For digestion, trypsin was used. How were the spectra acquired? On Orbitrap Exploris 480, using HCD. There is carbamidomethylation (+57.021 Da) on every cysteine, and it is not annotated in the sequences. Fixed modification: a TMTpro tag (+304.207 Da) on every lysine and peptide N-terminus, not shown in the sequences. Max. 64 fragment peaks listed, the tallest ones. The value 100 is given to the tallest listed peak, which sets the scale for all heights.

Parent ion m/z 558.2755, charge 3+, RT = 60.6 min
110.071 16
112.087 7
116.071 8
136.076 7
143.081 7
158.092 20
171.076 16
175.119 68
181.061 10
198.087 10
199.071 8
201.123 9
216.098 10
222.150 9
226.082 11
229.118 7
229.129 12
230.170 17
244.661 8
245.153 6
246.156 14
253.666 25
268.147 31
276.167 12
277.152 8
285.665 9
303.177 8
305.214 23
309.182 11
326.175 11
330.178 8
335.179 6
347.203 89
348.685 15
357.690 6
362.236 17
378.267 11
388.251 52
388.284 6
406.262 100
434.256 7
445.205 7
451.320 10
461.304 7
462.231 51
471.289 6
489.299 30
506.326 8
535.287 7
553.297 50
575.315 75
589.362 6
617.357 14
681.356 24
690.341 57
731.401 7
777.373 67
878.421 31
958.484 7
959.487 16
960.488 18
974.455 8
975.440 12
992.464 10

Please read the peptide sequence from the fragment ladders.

Precursor m/z = 558.2755, charge = 3+, neutral mass = 1671.805 Da.

y ladder as read from the C-terminus, with water plus a proton (19.018) as the base:
y1 175.119: +156.101 = R
y2 246.156: +71.037 = A
y3 347.203: +101.047 = T
y4 462.231: +115.028 = D
y5 575.315: +113.084 = L/I
y6 690.341: +115.026 = D
y7 777.373: +87.032 = S
y8 878.421: +101.048 = T
y9 992.464: +114.043 = N
Whole peptide (MH+) minus the last y ion: 680.35 = a gap (residues unknown)

Starting from a proton (1.007), the b series reads from the N-terminus:
b1 406.262: +405.255 = T with the terminal +304.21
b2 553.297: +147.035 = M(+15.99)
b3 681.356: +128.059 = Q

This spectrum was matched to TM(ox)QNTSDLDTAR, which has a computed mass of 1671.806 Da. Telling L from I takes more than these masses.

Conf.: confident, 99%
Annotated peaks:
112.087  imm R-NH3
158.092  y1-NH3
175.119  y1
198.087  internal NT-H2O
201.123  internal DL-CO
216.098  internal NT
229.118  internal DL
229.129  y2-NH3
246.156  y2
305.214  intact tag
330.178  y3-NH3
347.203  y3
378.267  a1
406.262  b1
445.205  y4-NH3
462.231  y4
489.299  b2-CH4SO
535.287  b2-H2O
553.297  b2
575.315  y5
617.357  b3-CH4SO
681.356  b3
690.341  y6
731.401  b4-CH4SO
777.373  y7
878.421  y8
974.455  y9-H2O
975.440  y9-NH3
992.464  y9